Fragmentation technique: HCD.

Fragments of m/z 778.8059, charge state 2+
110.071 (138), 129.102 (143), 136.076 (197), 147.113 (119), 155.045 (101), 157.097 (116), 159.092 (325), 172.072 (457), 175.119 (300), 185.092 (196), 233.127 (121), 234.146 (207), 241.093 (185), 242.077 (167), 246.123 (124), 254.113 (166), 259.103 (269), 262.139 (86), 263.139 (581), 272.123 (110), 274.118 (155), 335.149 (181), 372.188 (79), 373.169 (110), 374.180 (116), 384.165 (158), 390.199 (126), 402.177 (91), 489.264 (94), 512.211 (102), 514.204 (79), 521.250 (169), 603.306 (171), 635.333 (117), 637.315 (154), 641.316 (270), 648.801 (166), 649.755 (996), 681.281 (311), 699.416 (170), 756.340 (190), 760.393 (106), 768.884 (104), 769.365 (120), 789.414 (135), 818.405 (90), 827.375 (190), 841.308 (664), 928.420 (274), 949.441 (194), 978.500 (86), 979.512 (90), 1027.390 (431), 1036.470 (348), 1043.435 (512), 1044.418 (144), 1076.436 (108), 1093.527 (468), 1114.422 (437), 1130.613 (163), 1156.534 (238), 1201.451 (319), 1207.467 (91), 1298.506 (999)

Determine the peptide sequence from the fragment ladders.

With m/z 778.8059 and charge 2+, the precursor has a neutral mass of 1555.597 Da.

y ions: C-terminus first, starting mass water plus a proton (19.018):
y1 175.119: +156.101 = R
y2 335.149: +160.030 = C(+57.02)
y4 521.250: +186.101 = maybe S + V; order not shown
y5 681.281: +160.031 = C(+57.02)
y6 841.308: +160.027 = C(+57.02)
y7 1027.390: +186.082 = W
y8 1114.422: +87.032 = S
y9 1201.451: +87.029 = S
y10 1298.506: +97.055 = P
Last y -> MH+ (whole peptide): 258.10 = a mass that would fit E + E

Series: b; read from: N-terminus; start: a proton (1.007):
b2 172.072: +171.065 = maybe G + N; order not shown
b3 259.103: +87.031 = S

What the steps support is [171.065]SPSSWC(+57.02)C(+57.02)[186.101]C(+57.02)R; they leave the rest open.

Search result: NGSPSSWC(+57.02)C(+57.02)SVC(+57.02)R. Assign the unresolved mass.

NG accounts for the 171.065 gap (calc. 171.064).
SV accounts for the 186.101 gap (calc. 186.100).
Calculated mass 1555.597 Da; observed 1555.597 Da.

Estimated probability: 0.99
Fragment annotation: 1298.506 -> y(10); 649.755 -> y(10)^2; 841.308 -> y(6); 172.072 -> b(2); 1114.422 -> y(8); 1027.390 -> y(7); 159.092 -> W immonium; 1201.451 -> y(9); 681.281 -> y(5); 175.119 -> y(1); 259.103 -> b(3); 185.092 -> internal SP; 241.093 -> b(3)-H2O; 335.149 -> y(2); 521.250 -> y(4); 242.077 -> b(3)-NH3; 254.113 -> internal SPS-H2O; 274.118 -> internal SW; 246.123 -> internal SW-CO; 157.097 -> internal SP-CO; 272.123 -> internal SPS; 512.211 -> b(6)-H2O; 155.045 -> b(2)-NH3; 514.204 -> y(7)^2